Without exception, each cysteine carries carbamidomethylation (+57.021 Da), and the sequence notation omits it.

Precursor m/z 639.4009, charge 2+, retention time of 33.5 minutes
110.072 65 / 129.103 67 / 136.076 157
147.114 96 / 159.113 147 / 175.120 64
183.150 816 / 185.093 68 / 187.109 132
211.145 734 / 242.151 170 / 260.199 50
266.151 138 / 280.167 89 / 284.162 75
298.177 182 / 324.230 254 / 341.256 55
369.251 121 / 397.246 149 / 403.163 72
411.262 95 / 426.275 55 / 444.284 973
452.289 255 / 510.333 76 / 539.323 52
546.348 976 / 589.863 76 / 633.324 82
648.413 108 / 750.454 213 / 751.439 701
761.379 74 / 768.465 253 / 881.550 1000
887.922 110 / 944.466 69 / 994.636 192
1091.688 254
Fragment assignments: y1 = 147.114, y2 = 260.199, y4 = 444.284, y7 = 768.465, y8 = 881.550, y9 = 994.636, y10 = 1091.688, y10^2 = 546.348, y11^2 = 589.863, b2 = 187.109, b3 = 284.162, b4 = 397.246, b5 = 510.333, y1-H2O = 129.103, y4-H2O = 426.275, y7-H2O = 750.454, y7-NH3 = 751.439, b3-H2O = 266.151, a2 = 159.113, a4 = 369.251, int. PI-CO = 183.150, int. SP = 185.093, int. PI = 211.145, int. IQ = 242.151, int. SPI-H2O = 280.167, int. SPI = 298.177, int. PII = 324.230, int. SPII = 411.262, int. PIIQ = 452.289, int. PIIQPV = 648.413
Putative peptide: VSPIIQPVPSIK, probability 90%
Mods: none | Elemental formula: C60H104N14O16 | Mass error: +9.2 ppm | Intensity explained: 91% | Protein match: Ubiquitin carboxyl-terminal hydrolase 8 (USP8, P40818) | Protein positions: 391-402 | Measured neutral mass: 1276.787 Da | Residues whose order the peaks leave open: Q6-V8, P9-S10

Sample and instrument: Sampled organism(s): Homo sapiens. The data were collected using HCD fragmentation.